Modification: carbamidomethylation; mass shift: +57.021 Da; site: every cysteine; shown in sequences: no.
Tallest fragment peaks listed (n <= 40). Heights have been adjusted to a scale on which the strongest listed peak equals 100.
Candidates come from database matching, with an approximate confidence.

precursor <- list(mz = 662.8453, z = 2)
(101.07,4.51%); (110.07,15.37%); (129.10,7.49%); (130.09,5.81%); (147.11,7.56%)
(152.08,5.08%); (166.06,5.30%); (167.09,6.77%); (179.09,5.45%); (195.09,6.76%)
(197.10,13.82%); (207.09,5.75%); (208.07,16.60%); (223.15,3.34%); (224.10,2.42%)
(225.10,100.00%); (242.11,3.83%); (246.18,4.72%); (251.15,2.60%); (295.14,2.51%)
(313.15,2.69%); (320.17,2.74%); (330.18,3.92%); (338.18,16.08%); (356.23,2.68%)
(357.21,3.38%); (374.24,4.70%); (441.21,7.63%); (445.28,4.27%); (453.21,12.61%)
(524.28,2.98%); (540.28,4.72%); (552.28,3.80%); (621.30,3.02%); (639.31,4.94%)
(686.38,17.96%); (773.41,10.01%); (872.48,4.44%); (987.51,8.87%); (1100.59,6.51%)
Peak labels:
  147.11 y1
  246.18 y2
  374.24 y3
  445.28 y4
  686.38 y7
  773.41 y8
  872.48 y9
  987.51 y10
  1100.59 y11
  225.10 b2
  338.18 b3
  453.21 b4
  552.28 b5
  639.31 b6
  129.10 y1-H2O
  130.09 y1-NH3
  356.23 y3-H2O
  357.21 y3-NH3
  207.09 b2-H2O
  320.17 b3-H2O
  621.30 b6-H2O
  197.10 a2
  524.28 a5
  223.15 int HI-CO
  224.10 int SPG-H2O
  242.11 int SPG
  251.15 int HI
  313.15 int PGSA
  441.21 int PGSAQ
  540.28 int PGSAQV
  101.07 immonium Q
  110.07 immonium H
Putative peptide: SHIDVSPGSAQVK (prob. 0.99)
PTMs: none
Elemental formula: C56H93N17O20
Theoretical neutral mass: 1323.6783 Da
Precursor mass error: -1.7 ppm
Intensity explained: 85%
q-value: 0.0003
Measured neutral mass: 1323.676 Da

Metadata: The origin of the sample is Rattus norvegicus. Conditions of this sample: method: nanoLC-MS/MS, data-dependent acquisition, label-free. The protein sample was treated with trypsin for digestion.